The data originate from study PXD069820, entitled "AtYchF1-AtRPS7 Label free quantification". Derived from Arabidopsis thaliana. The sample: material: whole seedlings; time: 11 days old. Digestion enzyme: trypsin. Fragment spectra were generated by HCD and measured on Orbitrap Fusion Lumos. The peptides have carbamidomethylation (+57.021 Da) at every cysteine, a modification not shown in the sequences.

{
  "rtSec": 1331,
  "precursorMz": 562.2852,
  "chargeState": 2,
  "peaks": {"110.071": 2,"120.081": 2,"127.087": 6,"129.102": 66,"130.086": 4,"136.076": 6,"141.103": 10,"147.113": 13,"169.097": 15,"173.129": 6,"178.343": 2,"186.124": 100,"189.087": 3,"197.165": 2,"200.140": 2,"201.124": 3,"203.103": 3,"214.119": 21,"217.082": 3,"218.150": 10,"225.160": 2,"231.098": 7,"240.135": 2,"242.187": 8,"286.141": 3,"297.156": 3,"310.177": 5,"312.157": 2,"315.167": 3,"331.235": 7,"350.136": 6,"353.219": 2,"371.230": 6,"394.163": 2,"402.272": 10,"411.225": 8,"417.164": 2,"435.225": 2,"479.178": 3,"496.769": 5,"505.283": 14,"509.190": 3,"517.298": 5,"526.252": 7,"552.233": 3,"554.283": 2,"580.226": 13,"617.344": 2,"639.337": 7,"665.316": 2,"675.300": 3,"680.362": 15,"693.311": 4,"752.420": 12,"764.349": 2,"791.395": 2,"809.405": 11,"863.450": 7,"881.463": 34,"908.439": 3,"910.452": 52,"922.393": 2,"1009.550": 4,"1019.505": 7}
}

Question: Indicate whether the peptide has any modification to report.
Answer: No, none to report.

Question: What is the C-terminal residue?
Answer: Lysine, symbol K.

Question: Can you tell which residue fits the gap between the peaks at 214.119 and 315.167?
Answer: Spacing 101.048 -> threonine (T), residue mass 101.048.

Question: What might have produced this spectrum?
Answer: NVTEYDAIAK - very strong, 99%

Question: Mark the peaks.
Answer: 129.102 [y1-18] | 130.086 [y1-17] | 136.076 [Imm-Y] | 147.113 [y1] | 186.124 [a2] | 200.140 [y2-18] | 201.124 [y2-17] | 203.103 [TE-28 internal] | 214.119 [b2] | 218.150 [y2] | 231.098 [TE internal] | 297.156 [b3-18] | 315.167 [b3] | 331.235 [y3] | 350.136 [YDA internal] | 394.163 [TEY internal] | 402.272 [y4] | 479.178 [EYDA internal] | 509.190 [TEYD internal] | 517.298 [y5] | 680.362 [y6] | 791.395 [y7-18] | 809.405 [y7] | 910.452 [y8]